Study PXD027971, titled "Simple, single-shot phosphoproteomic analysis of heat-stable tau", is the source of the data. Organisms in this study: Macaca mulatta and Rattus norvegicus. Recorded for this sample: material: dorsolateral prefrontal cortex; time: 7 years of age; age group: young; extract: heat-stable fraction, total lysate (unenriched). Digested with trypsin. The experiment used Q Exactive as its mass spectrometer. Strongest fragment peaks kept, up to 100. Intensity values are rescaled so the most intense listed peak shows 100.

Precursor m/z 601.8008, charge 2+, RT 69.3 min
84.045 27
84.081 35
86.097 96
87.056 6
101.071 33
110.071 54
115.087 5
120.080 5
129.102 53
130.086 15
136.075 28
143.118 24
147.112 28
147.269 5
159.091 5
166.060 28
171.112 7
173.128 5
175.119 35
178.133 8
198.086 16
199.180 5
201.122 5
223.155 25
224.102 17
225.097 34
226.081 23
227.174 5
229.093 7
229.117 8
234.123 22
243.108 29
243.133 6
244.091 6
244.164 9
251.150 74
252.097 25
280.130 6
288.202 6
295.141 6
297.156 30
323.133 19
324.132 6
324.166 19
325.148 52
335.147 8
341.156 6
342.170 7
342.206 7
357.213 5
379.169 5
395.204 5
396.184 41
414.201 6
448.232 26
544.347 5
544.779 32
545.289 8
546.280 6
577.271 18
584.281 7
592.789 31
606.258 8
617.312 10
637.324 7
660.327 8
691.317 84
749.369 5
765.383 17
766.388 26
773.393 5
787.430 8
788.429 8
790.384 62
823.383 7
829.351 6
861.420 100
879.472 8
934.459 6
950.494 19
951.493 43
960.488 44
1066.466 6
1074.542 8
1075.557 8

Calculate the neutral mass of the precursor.
Evaluating 2 × (m/z − 1.00728) gives 1201.587 Da.

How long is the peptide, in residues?
Its length is 11 residues.

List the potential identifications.
QNVAVNELCGR (99%)

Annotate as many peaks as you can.
immonium E-H2O = 84.05 | immonium L/I = 86.10 | immonium N = 87.06 | a1 = 101.07 | internal VA-CO = 143.12 | internal VA = 171.11 | y1 = 175.12 | b2-H2O = 225.10 | b2-NH3 = 226.08 | b2 = 243.11 | internal EL = 243.13 | internal NE = 244.09 | b3-H2O = 324.17 | b3-NH3 = 325.15 | y3 = 335.15 | b3 = 342.17 | b4-H2O = 395.20 | b4-NH3 = 396.18 | y4 = 448.23 | y5 = 577.27 | p-H2O²⁺ = 592.79 | y6 = 691.32 | y7 = 790.38 | y8 = 861.42 | y9 = 960.49 | y10 = 1074.54

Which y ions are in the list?
y1, y3, y4, y5, y6, y7, y8, y9 and y10.